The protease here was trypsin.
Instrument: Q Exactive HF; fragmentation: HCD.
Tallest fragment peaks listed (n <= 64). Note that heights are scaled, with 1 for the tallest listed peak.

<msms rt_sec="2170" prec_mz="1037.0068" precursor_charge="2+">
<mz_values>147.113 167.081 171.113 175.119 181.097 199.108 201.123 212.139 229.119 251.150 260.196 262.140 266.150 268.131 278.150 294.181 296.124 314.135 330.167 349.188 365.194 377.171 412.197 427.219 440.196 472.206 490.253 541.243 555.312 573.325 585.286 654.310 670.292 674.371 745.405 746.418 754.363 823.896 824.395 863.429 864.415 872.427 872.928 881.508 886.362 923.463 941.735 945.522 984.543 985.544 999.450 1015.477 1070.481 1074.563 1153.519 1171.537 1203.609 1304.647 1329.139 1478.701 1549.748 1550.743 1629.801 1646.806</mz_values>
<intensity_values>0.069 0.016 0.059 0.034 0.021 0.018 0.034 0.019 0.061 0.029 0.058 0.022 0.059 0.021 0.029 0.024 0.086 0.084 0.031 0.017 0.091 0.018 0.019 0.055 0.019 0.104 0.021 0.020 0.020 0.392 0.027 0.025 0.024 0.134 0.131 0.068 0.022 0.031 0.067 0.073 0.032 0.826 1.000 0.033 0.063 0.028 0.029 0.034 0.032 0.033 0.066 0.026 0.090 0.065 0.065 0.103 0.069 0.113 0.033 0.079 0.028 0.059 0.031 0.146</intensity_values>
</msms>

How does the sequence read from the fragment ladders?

Converting the precursor at m/z 1037.0068 (2+) to neutral mass gives 2071.999 Da.

The y series is read from the C-terminus and starts from water plus a proton (19.018):
y1 147.113: +128.095 = K
y2 260.196: +113.083 = L/I
y? 573.325: +313.129 = a gap, not read here
y? 674.371: +101.046 = T
y? 745.405: +71.034 = A
y? 945.522: +200.117 = a gap that could be L/I + S, or T + V
y? 1074.563: +129.041 = E
y? 1203.609: +129.046 = E
y? 1304.647: +101.038 = T
y? 1478.701: +174.054 = a mass that would fit S + S
y? 1549.748: +71.047 = A
y? 1646.806: +97.058 = P
From the final y ion to the full peptide (MH+): 426.20 = a gap, not read here

b ladder, read from the N-terminal end, beginning with a proton (1.007):
b2 229.119: +228.112 = a gap that could be D + L/I, or E + V, or M + P
b3 330.167: +101.048 = T
b4 427.219: +97.052 = P
b? 999.450: +572.231 = a gap, not read here

These singly charged ions give only part of the sequence: [228.112]TPPA[174.054]TEE[200.117]AT[313.129]LK. Leu and Ile weigh the same, so both are written L.

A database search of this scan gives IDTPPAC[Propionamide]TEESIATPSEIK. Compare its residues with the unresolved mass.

ID accounts for the 228.112 gap (calc. 228.111).
C[Propionamide] accounts for the 174.054 gap (calc. 174.046).
SI accounts for the 200.117 gap (calc. 200.116).
PSE accounts for the 313.129 gap (calc. 313.127).
Calculated mass 2071.998 Da; observed 2071.999 Da.

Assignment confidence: 90%
Fragment annotation:
ion	m/z
y1	147.113
internal TP-CO	171.113
internal TP-H2O	181.097
internal TP	199.108
a2	201.123
b2	229.119
y2	260.196
internal PPA	266.150
internal DTP-H2O	296.124
internal DTP	314.135
b3	330.167
b4	427.219
internal PPAC[Propionamide]	440.196
internal PPAC[Propionamide]T	541.243
y5-H2O	555.312
y5	573.325
y6	674.371
y7	745.405
y15^2+	823.896
y16-H2O^2+	863.429
y16^2+	872.427
y16^2+ 13C	872.928
y9	945.522
b9	999.450
y10	1074.563
y11	1203.609
y12	1304.647
y13	1478.701
y14	1549.748
y15	1646.806